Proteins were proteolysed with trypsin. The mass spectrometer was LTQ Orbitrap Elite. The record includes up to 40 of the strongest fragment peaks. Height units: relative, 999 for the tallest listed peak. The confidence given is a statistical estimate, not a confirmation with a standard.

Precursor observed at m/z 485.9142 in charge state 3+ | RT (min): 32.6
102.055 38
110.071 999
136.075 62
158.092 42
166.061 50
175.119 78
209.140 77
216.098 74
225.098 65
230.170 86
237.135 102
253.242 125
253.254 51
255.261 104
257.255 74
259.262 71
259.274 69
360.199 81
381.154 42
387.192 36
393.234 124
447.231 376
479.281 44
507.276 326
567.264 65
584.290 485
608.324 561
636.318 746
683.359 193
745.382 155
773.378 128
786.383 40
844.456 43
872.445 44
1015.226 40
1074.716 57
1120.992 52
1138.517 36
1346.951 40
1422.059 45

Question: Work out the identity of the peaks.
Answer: Imm-E at 102.06, Imm-H at 110.07, Imm-Y at 136.08, y1-NH3 at 158.09, y1 at 175.12, int. HV-CO at 209.14, int. SQ at 216.10, int. HS at 225.10, whole tag at 230.17, int. HV at 237.14, y3 at 360.20, int. NEH at 381.15, b4^2 at 387.19, b1 at 393.23, y4 at 447.23, a2 at 479.28, b2 at 507.28, y5-NH3 at 567.26, y5 at 584.29, a3 at 608.32, b3 at 636.32, y6 at 683.36, a4 at 745.38, b4 at 773.38, a5 at 844.46, b5 at 872.45

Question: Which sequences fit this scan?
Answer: [+229.1629]-YNEHVHSQGR [0.99]